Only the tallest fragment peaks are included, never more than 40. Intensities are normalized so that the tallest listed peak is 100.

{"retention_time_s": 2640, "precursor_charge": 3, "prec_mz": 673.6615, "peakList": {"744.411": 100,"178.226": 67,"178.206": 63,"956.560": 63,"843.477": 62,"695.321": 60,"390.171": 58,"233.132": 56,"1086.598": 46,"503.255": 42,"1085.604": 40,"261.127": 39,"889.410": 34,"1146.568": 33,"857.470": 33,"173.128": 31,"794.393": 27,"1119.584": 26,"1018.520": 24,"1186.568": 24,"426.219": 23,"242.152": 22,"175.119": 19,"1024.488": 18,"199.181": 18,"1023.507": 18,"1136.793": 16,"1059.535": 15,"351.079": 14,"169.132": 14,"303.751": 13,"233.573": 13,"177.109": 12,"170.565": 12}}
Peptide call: IQGEYK(+114.04)YTQVGPDHNR [very likely]
Calculated mass: 2017.9606 Da; Error: +1.0 ppm; Share of listed intensity explained: 23%; Backbone bonds with an ion: 7 of 15; Source protein: ATP-dependent RNA helicase A (DHX9, Q08211); Organism: Homo sapiens; Observed mass: 2017.963 Da
Labelled peaks:
y1	175.119
b2	242.152
y3	426.219
y9-H2O(2+)	503.255
y6	695.321
y7	794.393
y14(2+)	889.410
y9	1023.507
y10	1186.568

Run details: This one is from Homo sapiens. The sample: strain: HEK293T; material: cells; genotype: mysterin RING finger mutant (H4014N) overexpression; extract: K-ε-GG ubiquitin remnant peptide enrichment. For digestion, trypsin was used. Tandem mass spectra were obtained on Orbitrap Fusion Lumos by means of HCD fragmentation.